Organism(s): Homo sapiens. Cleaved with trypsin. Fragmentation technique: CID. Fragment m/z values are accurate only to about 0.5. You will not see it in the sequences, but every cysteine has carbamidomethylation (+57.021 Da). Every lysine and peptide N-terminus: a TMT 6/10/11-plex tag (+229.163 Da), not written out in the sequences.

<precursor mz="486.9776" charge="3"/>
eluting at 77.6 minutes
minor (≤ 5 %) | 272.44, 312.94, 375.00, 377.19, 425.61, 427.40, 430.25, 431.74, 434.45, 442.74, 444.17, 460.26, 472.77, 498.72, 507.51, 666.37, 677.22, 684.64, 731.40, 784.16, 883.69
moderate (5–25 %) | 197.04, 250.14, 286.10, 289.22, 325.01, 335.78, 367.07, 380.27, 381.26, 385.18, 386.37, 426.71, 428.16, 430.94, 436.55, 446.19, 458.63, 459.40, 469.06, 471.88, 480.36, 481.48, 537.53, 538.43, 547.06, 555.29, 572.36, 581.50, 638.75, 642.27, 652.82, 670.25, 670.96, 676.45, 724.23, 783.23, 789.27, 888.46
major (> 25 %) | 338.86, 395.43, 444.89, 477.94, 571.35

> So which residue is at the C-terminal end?
Arginine, R.

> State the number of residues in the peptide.
It contains 10 residues.

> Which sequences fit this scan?
- HLPVLVWLPR: firm

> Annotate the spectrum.
mz,ion
385.18,y3+
571.35,y4+
670.25,y5+
335.78,y5++
783.23,y6+
676.45,b4+
338.86,b4++
789.27,b5+
395.43,b5++
888.46,b6+
444.89,b6++
572.36,y4+ M+1
784.16,y6+ M+1